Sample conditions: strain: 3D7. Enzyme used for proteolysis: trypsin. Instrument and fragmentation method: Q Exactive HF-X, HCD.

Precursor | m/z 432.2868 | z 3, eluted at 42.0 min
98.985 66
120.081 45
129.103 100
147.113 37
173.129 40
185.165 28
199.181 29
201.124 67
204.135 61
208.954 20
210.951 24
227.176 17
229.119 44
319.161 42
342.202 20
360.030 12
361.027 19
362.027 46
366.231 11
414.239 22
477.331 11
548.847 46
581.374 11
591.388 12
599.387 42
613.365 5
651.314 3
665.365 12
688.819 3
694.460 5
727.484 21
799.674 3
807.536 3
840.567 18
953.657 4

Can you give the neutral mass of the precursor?
M = (m/z − 1.00728) × 3 = 1293.839 Da.

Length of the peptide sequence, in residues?
Residue count: 11.

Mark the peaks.
129.10 -> y(1)-H2O, 147.11 -> y(1), 201.12 -> a(2), 229.12 -> b(2), 342.20 -> b(3), 477.33 -> y(8)++, 591.39 -> y(10)++, 599.39 -> y(5), 727.48 -> y(6), 840.57 -> y(7), 953.66 -> y(8)

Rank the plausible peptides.
* IDILIKPNLKK	99%

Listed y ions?
y1, y5, y6, y7, y8 and y10.

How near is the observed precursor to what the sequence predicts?
The mass error is +0.1 ppm, as the calculated m/z is 432.2867.